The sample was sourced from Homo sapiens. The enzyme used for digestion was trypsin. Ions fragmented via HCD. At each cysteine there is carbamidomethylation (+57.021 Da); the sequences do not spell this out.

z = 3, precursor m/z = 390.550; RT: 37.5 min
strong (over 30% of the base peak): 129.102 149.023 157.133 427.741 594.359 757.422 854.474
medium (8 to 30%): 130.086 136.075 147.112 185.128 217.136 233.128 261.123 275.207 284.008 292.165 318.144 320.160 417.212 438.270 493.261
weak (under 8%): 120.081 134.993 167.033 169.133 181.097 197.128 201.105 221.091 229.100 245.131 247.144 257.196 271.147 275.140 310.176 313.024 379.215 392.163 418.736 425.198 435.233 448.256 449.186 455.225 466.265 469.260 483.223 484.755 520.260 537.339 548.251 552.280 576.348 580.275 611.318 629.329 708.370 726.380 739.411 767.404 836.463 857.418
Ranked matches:
1) AIMPYGVYKK	very strong
Elemental formula: C56H88N12O13S; Calculated mass: 1168.6315 Da; Bond coverage: 8 of 9; Protein: Arginyl-tRNA--protein transferase 1 (ATE1, O95260); Organism: Homo sapiens; Neutral mass: 1168.628 Da; Order not fixed by the main ion series: A1-I2
Annotated peaks: a2 (157.133), y7++ (427.741), y7 (854.474), y6 (757.422), y5 (594.359), y1-H2O (129.102), internal-PY-CO (233.128), b2 (185.128), immonium Y (136.075), internal-YK (292.165), y3 (438.270), y1 (147.112), y8++ (493.261), internal-PYG (318.144), internal-PYGV (417.212), y1-NH3 (130.086), internal-PY (261.123), y2 (275.207), internal-YGV (320.160), internal-IM-CO (217.136), internal-PYGVY (580.275), internal-MP-CO (201.105), internal-PYGVYK (708.370), internal-MPY (392.163), y6++ (379.215), y4 (537.339), internal-MP (229.100), y2-H2O (257.196), internal-YGVY (483.223), internal-YG (221.091), internal-MPYG (449.186), internal-IM (245.131), internal-GVYK (448.256)